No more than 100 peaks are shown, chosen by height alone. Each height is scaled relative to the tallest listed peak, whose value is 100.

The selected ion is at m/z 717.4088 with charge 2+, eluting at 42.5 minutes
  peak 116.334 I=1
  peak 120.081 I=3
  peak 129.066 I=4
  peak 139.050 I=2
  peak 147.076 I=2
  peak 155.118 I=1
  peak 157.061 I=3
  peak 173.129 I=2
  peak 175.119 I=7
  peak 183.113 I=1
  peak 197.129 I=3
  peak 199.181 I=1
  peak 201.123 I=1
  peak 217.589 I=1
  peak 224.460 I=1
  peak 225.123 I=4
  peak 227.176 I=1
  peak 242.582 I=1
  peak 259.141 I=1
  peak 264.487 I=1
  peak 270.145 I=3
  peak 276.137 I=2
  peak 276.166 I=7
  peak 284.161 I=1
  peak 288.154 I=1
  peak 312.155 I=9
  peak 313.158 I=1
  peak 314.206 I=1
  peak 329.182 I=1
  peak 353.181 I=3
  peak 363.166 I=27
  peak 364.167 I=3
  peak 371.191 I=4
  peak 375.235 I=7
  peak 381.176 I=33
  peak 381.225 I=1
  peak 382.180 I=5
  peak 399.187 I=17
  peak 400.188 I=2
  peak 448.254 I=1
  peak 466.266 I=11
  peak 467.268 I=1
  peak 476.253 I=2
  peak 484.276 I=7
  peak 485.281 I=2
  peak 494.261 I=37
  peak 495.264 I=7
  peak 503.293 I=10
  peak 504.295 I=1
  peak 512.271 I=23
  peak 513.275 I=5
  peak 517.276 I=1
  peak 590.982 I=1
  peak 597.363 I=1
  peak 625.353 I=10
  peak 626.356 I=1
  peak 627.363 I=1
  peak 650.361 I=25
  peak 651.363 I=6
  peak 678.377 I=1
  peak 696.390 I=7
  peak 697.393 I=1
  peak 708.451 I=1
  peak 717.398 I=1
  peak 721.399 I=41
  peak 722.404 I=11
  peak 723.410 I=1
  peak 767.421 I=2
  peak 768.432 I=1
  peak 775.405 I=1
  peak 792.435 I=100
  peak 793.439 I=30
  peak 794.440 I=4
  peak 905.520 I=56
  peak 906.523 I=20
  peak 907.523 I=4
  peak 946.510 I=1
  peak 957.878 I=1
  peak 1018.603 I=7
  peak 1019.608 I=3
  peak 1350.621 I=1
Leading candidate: QLSSLIAAFQVTR
Reliability: very high, 99%
Not ruled out: none close
Modifications: none
Error: -0.5 ppm
Share of listed intensity explained: 73%
Source protein: Replication factor C subunit 5 (RFC5, P40937)
Protein's organism: Homo sapiens
Fragment assignments:
mz,ion
120.081,imm. F
173.129,internal LS-CO
175.119,y1
183.113,internal LS-H2O
199.181,internal LI-CO
201.123,internal LS
225.123,b2-NH3
227.176,internal LI
259.141,y2-NH3
270.145,internal LSS-H2O
276.137,internal FQ
276.166,y2
288.154,internal LSS
312.155,b3-NH3
313.158,b3-NH3 isotope
314.206,internal SLI
329.182,b3
375.235,y3
399.187,b4-NH3
400.188,b4-NH3 isotope
476.253,internal FQVT
485.281,y4-H2O
503.293,y4
504.295,y4 isotope
512.271,b5-NH3
513.275,b5-NH3 isotope
625.353,b6-NH3
626.356,b6-NH3 isotope
627.363,b6-NH3 2nd isotope
650.361,y5
651.363,y5 isotope
696.390,b7-NH3
697.393,b7-NH3 isotope
721.399,y6
722.404,y6 isotope
723.410,y6 2nd isotope
775.405,y7-NH3
792.435,y7
793.439,y7 isotope
794.440,y7 2nd isotope
905.520,y8
906.523,y8 isotope
907.523,y8 2nd isotope
1018.603,y9
1019.608,y9 isotope

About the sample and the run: Species sampled: Homo sapiens. Sample conditions: run type: fraction series; strain: Hep3B; material: cells; health: hepatocellular carcinoma; method: Q Exactive, data-dependent LC-MS/MS; fraction: fraction 22. Fragmentation was carried out by HCD.